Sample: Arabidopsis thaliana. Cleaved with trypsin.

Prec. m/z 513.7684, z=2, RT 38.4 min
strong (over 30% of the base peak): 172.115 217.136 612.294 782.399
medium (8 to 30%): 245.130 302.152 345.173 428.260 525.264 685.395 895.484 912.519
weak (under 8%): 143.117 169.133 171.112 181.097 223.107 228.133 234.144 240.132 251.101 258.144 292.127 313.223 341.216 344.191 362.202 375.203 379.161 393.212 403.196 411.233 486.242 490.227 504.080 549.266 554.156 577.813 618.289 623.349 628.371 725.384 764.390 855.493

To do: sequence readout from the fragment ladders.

For the precursor at m/z 513.7684 in charge state 2+, the neutral mass is 1025.522 Da.

The y ions, taken from the C-terminus, build up from water plus a proton (19.018):
y2 234.144: +215.126 = a gap that fits K + S (order open)
y3 362.202: +128.058 = Q
y4 525.264: +163.062 = Y
y5 612.294: +87.030 = S
y6 725.384: +113.090 = L/I
y7 782.399: +57.015 = G
y8 895.484: +113.085 = L/I
Step from the final y ion to the whole peptide (MH+): 131.05 = M

The b series goes from the N-terminus, and its starting value is a proton (1.007):
b2 245.130: +244.123 = a gap that fits F + P, or L/I + M (order open)
b3 302.152: +57.022 = G

That gives MLGLSYQ[gap 215.126]; these steps do not settle the rest. L stands for leucine or isoleucine, which have the same mass.

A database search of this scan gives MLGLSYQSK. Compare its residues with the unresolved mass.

215.126 Da is SK, whose residues add up to 215.127.
Peptide mass: 1025.522 Da (calculated).

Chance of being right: 99%
Peak identities: 234.144 y2, 362.202 y3, 525.264 y4, 612.294 y5, 725.384 y6, 782.399 y7, 895.484 y8, 245.130 b2, 302.152 b3, 344.191 y3-H2O, 345.173 y3-NH3, 764.390 y7-H2O, 217.136 a2, 143.117 LG-CO internal, 171.112 LG internal, 223.107 SY-CO internal, 240.132 GLS-H2O internal, 251.101 SY internal, 258.144 GLS internal, 292.127 YQ internal, 379.161 SYQ internal